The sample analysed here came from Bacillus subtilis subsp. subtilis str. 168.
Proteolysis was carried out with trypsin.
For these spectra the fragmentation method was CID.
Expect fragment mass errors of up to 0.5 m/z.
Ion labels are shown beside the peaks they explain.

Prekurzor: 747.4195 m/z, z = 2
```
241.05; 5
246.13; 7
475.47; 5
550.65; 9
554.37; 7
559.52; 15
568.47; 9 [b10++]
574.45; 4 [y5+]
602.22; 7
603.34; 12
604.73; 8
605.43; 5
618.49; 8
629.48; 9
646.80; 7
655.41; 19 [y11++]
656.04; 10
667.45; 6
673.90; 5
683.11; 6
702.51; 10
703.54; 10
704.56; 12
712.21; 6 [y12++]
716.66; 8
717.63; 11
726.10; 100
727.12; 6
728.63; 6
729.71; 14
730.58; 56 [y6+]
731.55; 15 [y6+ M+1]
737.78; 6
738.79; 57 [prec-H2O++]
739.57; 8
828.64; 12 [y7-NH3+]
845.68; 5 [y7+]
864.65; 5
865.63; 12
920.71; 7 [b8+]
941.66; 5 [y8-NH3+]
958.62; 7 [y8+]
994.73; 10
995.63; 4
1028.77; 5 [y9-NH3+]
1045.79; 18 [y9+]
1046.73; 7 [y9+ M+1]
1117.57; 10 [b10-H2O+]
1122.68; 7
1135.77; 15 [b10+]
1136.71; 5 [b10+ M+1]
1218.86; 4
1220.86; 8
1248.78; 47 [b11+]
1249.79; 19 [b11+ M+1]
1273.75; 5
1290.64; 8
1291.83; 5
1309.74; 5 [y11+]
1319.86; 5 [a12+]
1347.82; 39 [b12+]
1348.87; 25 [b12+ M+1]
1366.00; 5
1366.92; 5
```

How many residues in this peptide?
Peptide length = 13 residues.

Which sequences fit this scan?
ALTYSLDRQSIVK
Assignment confidence: secure, 99%

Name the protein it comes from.
Oligopeptide-binding protein OppA (oppA, P24141), residues 320 to 332.

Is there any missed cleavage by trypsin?
The chain stayed uncut after R8, which makes 1.

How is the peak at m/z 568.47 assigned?
You are looking at b10++ at m/z 568.47, which corresponds to the first 10 residues (ALTYSLDRQS), charge 2+.